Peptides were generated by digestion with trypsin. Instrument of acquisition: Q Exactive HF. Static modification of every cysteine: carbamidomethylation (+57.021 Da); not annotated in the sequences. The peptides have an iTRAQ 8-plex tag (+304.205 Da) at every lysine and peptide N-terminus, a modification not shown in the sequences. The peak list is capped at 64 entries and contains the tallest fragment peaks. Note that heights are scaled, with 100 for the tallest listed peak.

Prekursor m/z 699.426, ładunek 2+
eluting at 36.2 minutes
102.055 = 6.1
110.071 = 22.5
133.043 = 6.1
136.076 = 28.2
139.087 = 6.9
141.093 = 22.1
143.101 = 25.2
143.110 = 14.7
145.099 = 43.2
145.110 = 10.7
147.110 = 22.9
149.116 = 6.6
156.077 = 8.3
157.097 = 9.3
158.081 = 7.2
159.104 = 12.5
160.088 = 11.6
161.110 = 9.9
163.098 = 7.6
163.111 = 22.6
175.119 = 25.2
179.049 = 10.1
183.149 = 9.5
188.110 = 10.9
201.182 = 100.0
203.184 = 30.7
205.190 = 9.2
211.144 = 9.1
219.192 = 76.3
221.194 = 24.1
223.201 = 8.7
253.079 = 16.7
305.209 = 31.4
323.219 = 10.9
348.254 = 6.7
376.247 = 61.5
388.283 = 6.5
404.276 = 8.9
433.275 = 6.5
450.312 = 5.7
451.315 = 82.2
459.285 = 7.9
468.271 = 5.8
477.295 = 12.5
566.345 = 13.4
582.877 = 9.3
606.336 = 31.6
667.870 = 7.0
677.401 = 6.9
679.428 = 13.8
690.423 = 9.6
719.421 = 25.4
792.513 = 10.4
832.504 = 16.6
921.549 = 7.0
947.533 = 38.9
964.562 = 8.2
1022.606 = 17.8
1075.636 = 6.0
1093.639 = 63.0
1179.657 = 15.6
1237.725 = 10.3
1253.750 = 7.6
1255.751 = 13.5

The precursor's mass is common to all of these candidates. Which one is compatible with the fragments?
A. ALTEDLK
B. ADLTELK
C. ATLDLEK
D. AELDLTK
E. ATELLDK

Candidate E, ATELLDK.

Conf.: 99%
Identified fragments: {"451.315": "y1", "566.345": "y2", "679.428": "y3", "792.513": "y4", "921.549": "y5", "1022.606": "y6", "376.247": "b1", "477.295": "b2", "606.336": "b3", "719.421": "b4", "832.504": "b5", "947.533": "b6", "459.285": "b2-H2O", "348.254": "a1", "690.423": "prec-H2O++", "102.055": "imm. E", "305.209": "tag ion"}